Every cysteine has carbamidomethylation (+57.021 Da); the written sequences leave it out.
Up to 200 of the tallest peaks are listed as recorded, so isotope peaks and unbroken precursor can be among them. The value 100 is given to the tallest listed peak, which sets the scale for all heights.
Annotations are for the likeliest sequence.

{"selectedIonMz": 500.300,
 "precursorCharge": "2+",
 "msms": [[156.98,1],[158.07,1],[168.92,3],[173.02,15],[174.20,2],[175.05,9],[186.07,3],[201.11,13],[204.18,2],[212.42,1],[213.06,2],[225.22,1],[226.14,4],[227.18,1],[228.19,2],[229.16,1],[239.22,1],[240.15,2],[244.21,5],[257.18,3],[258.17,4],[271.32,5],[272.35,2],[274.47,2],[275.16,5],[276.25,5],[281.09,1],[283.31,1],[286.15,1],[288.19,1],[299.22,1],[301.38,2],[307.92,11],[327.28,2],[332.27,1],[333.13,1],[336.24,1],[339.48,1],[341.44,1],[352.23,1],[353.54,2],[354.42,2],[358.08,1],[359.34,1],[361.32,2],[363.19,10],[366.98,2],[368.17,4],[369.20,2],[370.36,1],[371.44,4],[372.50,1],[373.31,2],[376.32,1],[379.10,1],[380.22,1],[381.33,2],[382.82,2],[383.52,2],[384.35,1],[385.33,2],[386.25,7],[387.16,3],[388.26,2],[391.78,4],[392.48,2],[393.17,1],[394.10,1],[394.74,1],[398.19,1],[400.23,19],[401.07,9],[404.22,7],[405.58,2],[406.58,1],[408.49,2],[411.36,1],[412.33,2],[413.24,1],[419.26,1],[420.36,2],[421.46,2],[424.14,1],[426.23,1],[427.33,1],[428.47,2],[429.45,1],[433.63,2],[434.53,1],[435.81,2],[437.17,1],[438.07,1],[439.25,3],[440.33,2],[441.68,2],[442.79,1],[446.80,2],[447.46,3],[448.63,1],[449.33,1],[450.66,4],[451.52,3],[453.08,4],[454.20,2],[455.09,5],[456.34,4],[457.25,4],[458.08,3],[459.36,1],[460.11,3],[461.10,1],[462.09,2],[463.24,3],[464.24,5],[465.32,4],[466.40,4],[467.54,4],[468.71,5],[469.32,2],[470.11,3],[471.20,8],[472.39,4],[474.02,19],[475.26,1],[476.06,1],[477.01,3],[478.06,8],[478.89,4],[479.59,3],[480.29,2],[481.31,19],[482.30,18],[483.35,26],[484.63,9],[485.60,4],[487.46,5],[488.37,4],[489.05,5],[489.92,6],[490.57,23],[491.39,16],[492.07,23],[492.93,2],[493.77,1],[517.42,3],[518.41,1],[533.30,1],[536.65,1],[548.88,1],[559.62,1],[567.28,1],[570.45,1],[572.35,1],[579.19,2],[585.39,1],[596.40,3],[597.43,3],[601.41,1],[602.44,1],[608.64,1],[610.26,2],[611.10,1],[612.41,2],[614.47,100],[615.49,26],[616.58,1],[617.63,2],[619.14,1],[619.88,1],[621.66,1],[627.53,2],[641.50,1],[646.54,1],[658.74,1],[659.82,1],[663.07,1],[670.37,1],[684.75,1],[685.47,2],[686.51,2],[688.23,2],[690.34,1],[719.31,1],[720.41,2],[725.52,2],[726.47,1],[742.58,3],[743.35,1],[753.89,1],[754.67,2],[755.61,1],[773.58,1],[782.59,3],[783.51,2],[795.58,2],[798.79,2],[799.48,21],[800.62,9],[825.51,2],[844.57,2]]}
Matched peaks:
y1: 175.05
y2: 276.25
y3: 404.22
y4: 517.42
y5: 614.47
y5²⁺: 307.92
y7: 799.48
y7²⁺: 400.23
b2: 201.11
b5: 483.35
b8: 825.51
b4-H2O: 368.17
a2: 173.02
y4 isotope: 518.41
y5 isotope: 615.49
y7 isotope: 800.62
Best candidate: SLGQPIKTR 0.99
PTMs: none | Backbone bonds with an ion: 6 of 8 | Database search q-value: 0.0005 | Protein: Heat shock 70 kDa protein 4 (Hspa4, Q61316) | Residues: 681-689 | Order not fixed by the main ion series: S1-L2, G3-Q4

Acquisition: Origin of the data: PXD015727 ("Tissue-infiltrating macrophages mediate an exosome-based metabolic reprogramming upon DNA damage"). Sample from Mus musculus. Recorded for this sample: run type: fraction series; material: bone marrow-derived macrophage conditioned medium; medium: serum-free medium; time: 24 hours culture; extract: SDS-PAGE gel slices, in-gel trypsin digest. The protein sample was treated with trypsin for digestion. The instrument used was LTQ Orbitrap. Fragment tolerance: 0.5 m/z.